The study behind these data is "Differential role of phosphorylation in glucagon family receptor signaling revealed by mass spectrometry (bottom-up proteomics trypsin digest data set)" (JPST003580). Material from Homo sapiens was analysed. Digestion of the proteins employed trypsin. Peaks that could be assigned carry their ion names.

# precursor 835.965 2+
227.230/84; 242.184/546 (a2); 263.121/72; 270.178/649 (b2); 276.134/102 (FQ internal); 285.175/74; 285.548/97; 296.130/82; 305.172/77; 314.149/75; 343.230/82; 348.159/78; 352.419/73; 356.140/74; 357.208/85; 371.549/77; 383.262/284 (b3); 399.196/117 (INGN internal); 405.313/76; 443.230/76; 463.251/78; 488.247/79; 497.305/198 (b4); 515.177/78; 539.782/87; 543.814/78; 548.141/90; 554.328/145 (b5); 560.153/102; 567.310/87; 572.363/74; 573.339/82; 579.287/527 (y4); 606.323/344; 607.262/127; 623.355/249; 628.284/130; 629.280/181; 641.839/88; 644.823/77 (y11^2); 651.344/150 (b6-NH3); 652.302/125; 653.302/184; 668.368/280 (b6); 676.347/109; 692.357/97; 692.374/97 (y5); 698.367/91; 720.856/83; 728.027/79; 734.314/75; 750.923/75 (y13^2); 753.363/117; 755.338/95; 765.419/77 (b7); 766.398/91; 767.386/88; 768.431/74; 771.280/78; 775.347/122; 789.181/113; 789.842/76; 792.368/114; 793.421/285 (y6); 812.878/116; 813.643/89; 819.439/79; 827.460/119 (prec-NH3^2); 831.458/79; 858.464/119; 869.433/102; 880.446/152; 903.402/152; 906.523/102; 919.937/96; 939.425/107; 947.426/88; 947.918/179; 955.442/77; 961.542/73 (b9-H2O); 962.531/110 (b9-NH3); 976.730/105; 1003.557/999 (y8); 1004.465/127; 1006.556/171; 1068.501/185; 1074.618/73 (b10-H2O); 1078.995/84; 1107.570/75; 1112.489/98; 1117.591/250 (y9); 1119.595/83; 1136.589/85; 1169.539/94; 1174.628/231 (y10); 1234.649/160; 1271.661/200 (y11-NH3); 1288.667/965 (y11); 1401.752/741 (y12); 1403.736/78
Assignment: (cam)-LVINGNPITIFQER, probability 0.80